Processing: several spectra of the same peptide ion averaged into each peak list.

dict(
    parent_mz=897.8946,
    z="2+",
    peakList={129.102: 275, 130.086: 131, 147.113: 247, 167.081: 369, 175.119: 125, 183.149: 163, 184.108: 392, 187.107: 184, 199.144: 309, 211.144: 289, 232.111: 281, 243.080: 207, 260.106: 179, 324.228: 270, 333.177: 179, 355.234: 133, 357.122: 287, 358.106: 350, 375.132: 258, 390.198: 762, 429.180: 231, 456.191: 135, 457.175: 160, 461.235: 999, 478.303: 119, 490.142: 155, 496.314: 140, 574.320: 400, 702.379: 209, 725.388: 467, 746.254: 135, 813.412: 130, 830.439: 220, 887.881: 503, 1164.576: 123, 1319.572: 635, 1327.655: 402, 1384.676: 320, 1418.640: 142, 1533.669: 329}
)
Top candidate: QMDVCADVCQQIAGGEK
Chance of being right: 0.99
Elemental formula: C71H119N21O27S3
Calculated monoisotopic mass: 1793.7746 Da
Matched intensity: 49%
From protein: Phospho-2-dehydro-3-deoxyheptonate aldolase, Phe-sensitive (aroG, P0AB91)
Position in protein: 278-294
Species: Escherichia coli
Order taken from the database: Q1-M2, V4-C9, G15-E16
Fragment matches:
147.113	y1
333.177	y3
390.198	y4
461.235	y5
574.320	y6
702.379	y7
830.439	y8
260.106	b2
375.132	b3
129.102	y1-H2O
130.086	y1-NH3
813.412	y8-NH3
243.080	b2-NH3
357.122	b3-H2O
358.106	b3-NH3
456.191	b4-H2O
457.175	b4-NH3
746.254	b7-NH3
232.111	a2

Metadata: Sample from Escherichia coli. Fragmentation | HCD.